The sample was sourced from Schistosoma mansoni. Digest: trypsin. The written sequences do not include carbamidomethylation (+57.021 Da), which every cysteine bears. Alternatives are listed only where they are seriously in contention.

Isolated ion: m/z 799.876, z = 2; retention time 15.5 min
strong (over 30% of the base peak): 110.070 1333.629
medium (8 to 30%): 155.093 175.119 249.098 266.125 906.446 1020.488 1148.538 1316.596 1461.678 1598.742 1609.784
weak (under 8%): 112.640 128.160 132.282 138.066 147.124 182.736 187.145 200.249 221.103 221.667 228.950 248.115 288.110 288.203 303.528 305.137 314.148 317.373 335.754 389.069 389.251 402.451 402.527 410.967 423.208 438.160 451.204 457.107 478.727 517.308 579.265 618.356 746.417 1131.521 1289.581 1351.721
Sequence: HQGQQNCQTQTIR (0.99)
Modifications: only the fixed ones | Chemical formula: C62H103N25O23S | Calculated monoisotopic mass: 1597.7379 Da | Matched intensity: 83% | From protein: DnaJ homolog subfamily B member 9 (G4VEK3) | Position in protein: 168-180 | Neutral mass: 1597.737 Da
Marked peaks: 110.070 (imm(H)), 175.119 (y1), 248.115 (b2-H2O), 249.098 (b2-NH3), 266.125 (b2), 288.203 (y2), 305.137 (b3-H2O), 314.148 (internal-QGQ), 389.251 (y3), 423.208 (a4), 451.204 (b4), 517.308 (y4), 579.265 (b5), 618.356 (y5), 746.417 (y6), 906.446 (y7), 1020.488 (y8), 1131.521 (y9-NH3), 1148.538 (y9), 1316.596 (y11-NH3), 1333.629 (y11), 1461.678 (y12), 1598.742 (precursor)